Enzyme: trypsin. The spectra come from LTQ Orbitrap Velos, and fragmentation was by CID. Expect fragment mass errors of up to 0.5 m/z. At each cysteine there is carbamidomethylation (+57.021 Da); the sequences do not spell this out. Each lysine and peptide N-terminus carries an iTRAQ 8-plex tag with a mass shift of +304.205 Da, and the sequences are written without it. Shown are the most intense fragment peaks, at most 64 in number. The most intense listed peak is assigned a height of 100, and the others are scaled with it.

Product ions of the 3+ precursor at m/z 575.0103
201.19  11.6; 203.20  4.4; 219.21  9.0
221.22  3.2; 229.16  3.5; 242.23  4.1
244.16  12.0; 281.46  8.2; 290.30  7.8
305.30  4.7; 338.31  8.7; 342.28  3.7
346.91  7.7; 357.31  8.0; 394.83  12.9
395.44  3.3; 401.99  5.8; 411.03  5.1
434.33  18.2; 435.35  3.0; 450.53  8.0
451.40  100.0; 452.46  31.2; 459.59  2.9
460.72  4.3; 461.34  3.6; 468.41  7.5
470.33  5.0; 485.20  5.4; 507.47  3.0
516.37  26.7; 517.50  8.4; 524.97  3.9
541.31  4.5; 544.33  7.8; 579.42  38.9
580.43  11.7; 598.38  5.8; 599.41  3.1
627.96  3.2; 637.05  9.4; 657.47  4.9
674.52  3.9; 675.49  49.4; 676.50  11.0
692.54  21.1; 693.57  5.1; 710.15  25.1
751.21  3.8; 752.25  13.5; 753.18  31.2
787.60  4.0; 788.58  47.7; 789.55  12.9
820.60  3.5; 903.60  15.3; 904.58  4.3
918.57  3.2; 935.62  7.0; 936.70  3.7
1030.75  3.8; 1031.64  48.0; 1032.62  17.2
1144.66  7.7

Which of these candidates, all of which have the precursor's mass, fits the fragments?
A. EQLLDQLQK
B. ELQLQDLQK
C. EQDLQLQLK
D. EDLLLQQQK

A, which is EQLLDQLQK. Count the b and y ions that match: 16 for A, 13 for B, 6 for C and 5 for D.

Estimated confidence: 99%
Labelled peaks:
y1 451.40
b3 675.49
b6 1031.64
b4 788.58
y2 579.42
y3 692.54
b1 434.33
b6 isotope 1032.62
b5 903.60
b4 isotope 789.55
b4^2 394.83
y2 isotope 580.43
b3 isotope 676.50
y2^2 290.30
b2-H2O 544.33
y3^2 346.91
b7 1144.66
y5^2 468.41
y5 935.62
y4^2 411.03
y3 isotope 693.57
b3-H2O 657.47
b5 isotope 904.58
y6^2 524.97
y3-H2O 674.52
y5 isotope 936.70
y4 820.60
b8-H2O^2 627.96
y5-NH3 918.57
b1 isotope 435.35
b6-H2O^2 507.47